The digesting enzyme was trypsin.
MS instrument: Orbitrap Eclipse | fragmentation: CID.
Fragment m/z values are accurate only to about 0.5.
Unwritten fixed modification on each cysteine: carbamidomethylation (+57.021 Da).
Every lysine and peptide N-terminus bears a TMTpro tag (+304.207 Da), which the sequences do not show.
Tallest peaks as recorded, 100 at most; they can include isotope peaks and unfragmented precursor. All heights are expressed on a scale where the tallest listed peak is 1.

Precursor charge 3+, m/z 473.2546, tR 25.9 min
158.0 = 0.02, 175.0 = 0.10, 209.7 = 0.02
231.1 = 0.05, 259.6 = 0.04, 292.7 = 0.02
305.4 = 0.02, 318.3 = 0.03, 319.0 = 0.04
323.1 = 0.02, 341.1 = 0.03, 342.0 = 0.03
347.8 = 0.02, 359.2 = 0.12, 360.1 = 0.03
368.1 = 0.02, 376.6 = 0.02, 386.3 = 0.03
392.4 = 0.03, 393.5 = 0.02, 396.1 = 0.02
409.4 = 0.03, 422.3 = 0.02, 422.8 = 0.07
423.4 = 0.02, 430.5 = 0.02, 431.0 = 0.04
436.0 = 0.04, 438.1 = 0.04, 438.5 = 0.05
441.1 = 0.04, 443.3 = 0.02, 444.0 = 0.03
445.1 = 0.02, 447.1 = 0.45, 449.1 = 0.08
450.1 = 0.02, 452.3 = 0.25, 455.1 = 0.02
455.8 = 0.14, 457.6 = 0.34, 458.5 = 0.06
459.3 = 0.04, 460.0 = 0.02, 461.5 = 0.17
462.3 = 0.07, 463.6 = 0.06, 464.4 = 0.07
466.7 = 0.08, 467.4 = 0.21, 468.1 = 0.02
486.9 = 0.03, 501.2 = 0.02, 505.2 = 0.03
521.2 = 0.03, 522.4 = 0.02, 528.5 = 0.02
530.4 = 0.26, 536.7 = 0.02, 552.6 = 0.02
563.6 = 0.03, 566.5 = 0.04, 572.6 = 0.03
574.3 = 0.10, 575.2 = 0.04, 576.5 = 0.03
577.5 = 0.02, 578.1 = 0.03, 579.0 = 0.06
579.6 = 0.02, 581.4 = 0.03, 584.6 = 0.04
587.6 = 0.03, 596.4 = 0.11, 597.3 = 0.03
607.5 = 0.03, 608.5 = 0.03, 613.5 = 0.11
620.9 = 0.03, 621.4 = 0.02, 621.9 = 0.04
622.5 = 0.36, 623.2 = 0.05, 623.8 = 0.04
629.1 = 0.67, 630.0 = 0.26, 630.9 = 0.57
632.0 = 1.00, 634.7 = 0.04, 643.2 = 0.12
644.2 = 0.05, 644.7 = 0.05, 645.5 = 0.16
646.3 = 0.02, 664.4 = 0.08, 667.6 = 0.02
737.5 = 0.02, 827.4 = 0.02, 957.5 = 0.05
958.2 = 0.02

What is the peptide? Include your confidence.
RGYYSQPSR
Confidence: very strong

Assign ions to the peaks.
y1 (175.0), y3 (359.2), y3 iso1 (360.1), b5-H2O++ (457.6), b1 (461.5), b1 iso1 (462.3), b5++ (466.7), precursor-H2O+++ (467.4), b6++ (530.4), y5 (574.3), y5 iso1 (575.2), b8-H2O++ (613.5), b8++ (622.5), b3-NH3 (664.4), y8 (957.5)

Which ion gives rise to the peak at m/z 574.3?
The ion y5 gives the peak at m/z 574.3; it corresponds to the last 5 residues (SQPSR), charge 1+.